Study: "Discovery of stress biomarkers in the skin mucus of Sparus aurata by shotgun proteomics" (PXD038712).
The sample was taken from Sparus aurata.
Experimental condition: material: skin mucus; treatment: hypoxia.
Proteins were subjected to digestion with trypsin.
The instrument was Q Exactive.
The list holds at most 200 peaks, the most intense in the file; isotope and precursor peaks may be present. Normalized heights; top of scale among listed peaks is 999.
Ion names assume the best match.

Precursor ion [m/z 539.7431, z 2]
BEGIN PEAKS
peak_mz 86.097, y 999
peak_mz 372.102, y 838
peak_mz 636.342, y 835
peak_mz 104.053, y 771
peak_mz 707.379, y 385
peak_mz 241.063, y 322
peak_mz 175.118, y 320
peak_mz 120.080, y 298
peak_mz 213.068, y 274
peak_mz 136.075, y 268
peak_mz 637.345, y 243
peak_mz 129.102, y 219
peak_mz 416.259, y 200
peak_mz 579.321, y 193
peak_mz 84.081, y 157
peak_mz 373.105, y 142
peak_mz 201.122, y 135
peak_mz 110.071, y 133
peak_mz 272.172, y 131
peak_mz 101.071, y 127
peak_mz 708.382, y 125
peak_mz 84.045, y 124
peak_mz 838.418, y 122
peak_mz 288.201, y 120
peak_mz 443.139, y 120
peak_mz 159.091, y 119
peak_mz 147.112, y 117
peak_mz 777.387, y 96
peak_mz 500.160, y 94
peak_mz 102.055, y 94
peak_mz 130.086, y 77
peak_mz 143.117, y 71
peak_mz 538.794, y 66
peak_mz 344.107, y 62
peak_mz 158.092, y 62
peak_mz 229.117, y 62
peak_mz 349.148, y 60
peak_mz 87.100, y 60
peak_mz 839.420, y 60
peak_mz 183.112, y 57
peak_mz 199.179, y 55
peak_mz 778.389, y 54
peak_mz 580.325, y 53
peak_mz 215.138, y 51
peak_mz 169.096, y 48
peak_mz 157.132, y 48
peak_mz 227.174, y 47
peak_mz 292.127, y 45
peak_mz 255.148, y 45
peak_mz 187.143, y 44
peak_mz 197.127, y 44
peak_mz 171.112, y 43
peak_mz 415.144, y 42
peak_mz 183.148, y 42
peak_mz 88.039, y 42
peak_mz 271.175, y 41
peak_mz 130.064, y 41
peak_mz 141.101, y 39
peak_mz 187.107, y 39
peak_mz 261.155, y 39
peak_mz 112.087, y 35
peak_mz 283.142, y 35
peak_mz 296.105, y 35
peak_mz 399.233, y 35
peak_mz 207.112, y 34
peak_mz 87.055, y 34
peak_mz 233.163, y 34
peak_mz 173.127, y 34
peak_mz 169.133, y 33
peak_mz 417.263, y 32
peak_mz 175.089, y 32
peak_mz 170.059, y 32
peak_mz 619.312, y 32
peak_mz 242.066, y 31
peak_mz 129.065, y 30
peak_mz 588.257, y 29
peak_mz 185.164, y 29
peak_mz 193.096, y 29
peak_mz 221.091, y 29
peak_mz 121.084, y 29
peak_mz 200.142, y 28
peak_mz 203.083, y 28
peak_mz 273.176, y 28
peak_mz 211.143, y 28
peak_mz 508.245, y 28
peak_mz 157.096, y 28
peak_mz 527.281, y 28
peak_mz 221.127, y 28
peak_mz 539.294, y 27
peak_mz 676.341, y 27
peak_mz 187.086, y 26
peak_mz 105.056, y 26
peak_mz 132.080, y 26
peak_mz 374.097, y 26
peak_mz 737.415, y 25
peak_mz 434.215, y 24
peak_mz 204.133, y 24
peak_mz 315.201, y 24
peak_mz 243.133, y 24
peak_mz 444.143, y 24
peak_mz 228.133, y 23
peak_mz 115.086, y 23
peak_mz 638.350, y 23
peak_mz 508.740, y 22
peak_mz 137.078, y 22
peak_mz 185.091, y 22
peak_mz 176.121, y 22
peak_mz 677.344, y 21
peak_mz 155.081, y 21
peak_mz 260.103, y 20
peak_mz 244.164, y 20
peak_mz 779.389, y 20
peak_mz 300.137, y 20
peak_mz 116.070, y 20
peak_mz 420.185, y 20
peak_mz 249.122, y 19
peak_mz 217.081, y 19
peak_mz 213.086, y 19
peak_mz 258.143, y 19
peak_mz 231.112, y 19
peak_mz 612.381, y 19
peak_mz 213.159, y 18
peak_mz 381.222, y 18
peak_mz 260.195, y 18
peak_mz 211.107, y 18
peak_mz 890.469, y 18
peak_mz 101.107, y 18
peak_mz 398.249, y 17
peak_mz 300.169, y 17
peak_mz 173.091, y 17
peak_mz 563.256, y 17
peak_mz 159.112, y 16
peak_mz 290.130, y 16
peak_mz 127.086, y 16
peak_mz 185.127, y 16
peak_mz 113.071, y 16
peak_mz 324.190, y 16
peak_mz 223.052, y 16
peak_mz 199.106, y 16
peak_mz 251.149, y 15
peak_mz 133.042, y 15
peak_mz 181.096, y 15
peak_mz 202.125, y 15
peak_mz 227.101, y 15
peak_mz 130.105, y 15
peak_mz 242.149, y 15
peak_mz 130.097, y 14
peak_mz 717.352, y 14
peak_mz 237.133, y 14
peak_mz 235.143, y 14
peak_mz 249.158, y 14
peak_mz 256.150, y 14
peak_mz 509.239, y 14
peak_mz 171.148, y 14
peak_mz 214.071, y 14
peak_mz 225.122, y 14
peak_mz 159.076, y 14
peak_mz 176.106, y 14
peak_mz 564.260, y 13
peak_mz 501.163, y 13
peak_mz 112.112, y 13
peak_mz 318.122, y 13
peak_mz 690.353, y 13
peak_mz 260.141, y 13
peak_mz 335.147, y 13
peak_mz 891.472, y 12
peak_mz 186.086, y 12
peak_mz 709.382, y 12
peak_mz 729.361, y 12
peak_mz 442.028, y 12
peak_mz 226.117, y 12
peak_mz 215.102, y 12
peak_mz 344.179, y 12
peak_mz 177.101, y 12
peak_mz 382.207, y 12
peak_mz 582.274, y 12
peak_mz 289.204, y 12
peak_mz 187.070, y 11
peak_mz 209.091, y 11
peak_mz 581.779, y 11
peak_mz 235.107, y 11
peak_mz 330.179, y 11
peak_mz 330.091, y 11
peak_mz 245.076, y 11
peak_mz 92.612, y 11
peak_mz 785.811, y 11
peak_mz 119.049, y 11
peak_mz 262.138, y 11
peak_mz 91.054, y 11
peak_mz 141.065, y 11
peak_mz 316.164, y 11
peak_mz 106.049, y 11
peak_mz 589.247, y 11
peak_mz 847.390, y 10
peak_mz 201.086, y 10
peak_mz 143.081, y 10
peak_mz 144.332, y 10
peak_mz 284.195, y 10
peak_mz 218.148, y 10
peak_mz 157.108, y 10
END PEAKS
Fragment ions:
y1 +R: 175.118
y2 +I: 288.201
y3 +Q: 416.259
y4 +Y: 579.321
y5 +G: 636.342
y6 +A: 707.379
y7 +M: 838.418
b2 +C(pyrocam)P: 241.063
b3 +M: 372.102
b4 +A: 443.139
b5 +G: 500.160
y1-H2O: 157.108
y1-NH3: 158.092
y2-NH3: 271.175
y3-H2O: 398.249
y3-NH3: 399.233
y5-NH3: 619.312
y6-NH3: 690.353
b2-H2O: 223.052
a2: 213.068
a3: 344.107
a4: 415.144
internal AG: 129.065
internal MA-CO: 175.089
internal GY-CO: 193.096
internal MA: 203.083
internal GY: 221.091
internal QI: 242.149
internal MAG: 260.103
internal YQ: 292.127
internal PMA: 300.137
internal GYQ: 349.148
internal AGYQ: 420.185
immonium Q-NH3: 84.045
immonium L/I: 86.097
immonium Q: 101.071
immonium M: 104.053
immonium R-NH3: 112.087
immonium Y: 136.075
immonium L/I 13C: 87.100
immonium M 13C: 105.056
immonium Y 13C: 137.078
y1 13C: 176.121
a2 13C: 214.071
b2 13C: 242.066
y2 13C: 289.204
b3 13C: 373.105
y3 13C: 417.263
b4 13C: 444.143
b5 13C: 501.163
y4 13C: 580.325
y5 13C: 637.345
y5 13C2: 638.350
y6 13C: 708.382
y6 13C2: 709.382
y7 13C: 839.420
Matches: {"C(pyrocam)PMAGYQIR": "75%", "another sequence or form": "25%"}
Observed mass: 1077.472 Da